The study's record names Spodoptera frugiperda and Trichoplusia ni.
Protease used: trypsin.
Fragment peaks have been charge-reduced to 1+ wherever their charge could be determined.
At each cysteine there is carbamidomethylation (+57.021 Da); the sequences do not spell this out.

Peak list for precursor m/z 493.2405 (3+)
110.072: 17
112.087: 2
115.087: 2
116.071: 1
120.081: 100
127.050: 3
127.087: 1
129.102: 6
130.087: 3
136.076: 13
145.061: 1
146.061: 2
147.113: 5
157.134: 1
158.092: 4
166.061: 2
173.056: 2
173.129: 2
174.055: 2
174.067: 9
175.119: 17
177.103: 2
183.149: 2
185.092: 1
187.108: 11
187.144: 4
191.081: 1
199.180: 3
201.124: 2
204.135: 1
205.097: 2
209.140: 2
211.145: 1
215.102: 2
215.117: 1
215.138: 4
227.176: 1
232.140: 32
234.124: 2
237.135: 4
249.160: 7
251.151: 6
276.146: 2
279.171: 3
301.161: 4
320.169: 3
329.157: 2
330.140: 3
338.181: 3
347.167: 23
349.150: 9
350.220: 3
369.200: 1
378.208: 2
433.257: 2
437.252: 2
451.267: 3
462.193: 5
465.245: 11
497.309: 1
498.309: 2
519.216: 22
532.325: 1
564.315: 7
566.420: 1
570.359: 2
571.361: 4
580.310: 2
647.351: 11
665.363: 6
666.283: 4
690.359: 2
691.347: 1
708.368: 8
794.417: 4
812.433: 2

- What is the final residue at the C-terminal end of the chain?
  It is arginine (R).

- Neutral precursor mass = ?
  1476.700 Da, found by subtracting 1.00728 from the m/z and multiplying the difference by 3.

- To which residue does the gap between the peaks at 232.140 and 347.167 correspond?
  Difference 115.027, in line with asparagine (N) with deamidation (residue mass 115.027).

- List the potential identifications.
  DVIHVTFFGDN[Deamidated]GR (confidence 99%)

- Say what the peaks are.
  175.119 -> y_1+ | 232.140 -> y_2+ | 347.167 -> y_3+ | 462.193 -> y_4+ | 519.216 -> y_5+ | 666.283 -> y_6+ | 215.102 -> b_2+ | 465.245 -> b_4+ | 564.315 -> b_5+ | 665.363 -> b_6+ | 812.433 -> b_7+ | 158.092 -> y_1-NH3+ | 215.117 -> y_2-NH3+ | 329.157 -> y_3-H2O+ | 330.140 -> y_3-NH3+ | 647.351 -> b_6-H2O+ | 794.417 -> b_7-H2O+ | 187.108 -> a_2+ | 437.252 -> a_4+ | 145.061 -> GD-CO internal | 173.056 -> GD internal | 173.129 -> VT-CO internal | 177.103 -> FG-CO internal | 201.124 -> VT internal | 205.097 -> FG internal | 209.140 -> HV-CO internal | 237.135 -> HV internal | 251.151 -> IH internal | 320.169 -> HVT-H2O internal | 338.181 -> HVT internal | 350.220 -> VIH internal | 451.267 -> IHVT internal | 110.072 -> imm. H | 112.087 -> imm. R-NH3 | 120.081 -> imm. F

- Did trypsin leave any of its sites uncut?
  None.

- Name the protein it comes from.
  Uncharacterized protein LOC118270414 (LOC118270414, A0A9R0DVP8, Spodoptera frugiperda), residues 297 to 309; number of other genes with the same peptide: 2.